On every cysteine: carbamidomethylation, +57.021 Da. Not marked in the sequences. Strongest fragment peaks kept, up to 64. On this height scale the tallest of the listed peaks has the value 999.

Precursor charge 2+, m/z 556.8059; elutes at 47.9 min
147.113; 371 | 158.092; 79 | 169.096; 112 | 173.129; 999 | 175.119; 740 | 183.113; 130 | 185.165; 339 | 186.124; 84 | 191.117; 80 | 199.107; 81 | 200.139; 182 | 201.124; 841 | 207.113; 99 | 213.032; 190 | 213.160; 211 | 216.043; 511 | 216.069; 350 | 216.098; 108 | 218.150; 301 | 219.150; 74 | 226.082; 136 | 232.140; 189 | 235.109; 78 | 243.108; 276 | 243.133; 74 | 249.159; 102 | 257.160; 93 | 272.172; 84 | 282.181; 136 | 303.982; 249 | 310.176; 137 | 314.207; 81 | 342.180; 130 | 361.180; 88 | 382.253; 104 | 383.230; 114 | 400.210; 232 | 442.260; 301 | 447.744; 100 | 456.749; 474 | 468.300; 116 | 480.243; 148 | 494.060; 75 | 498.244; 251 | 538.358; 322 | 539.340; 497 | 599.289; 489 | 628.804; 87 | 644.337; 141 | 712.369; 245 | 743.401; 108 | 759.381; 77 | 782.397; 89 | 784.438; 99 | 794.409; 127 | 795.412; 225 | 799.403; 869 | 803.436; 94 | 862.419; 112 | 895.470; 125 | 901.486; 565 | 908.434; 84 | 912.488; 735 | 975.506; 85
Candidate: SILSLTHEGR
Confidence: 0.99
Not ruled out: none in contention
Calculated mass: 1111.5986 Da; Matched intensity: 46%; Bonds covered: 8 of 9; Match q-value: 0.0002; Observed mass: 1111.597 Da
Fragment assignments:
- y1-NH3+, 158.09
- a2+, 173.13
- y1+, 175.12
- b2-H2O+, 183.11
- b2+, 201.12
- y2+, 232.14
- b3+, 314.21
- y3+, 361.18
- b4-H2O+, 383.23
- y7++, 400.21
- y8-H2O++, 447.74
- y8++, 456.75
- y4+, 498.24
- y5+, 599.29
- y6+, 712.37
- y7+, 799.40
- y8-NH3+, 895.47
- y8+, 912.49

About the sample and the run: The sample is from Bos taurus. Conditions of this sample: material: testes parenchyma. Peptides were generated by digestion with trypsin. The measurements used Q Exactive as the mass spectrometer and HCD for fragmentation.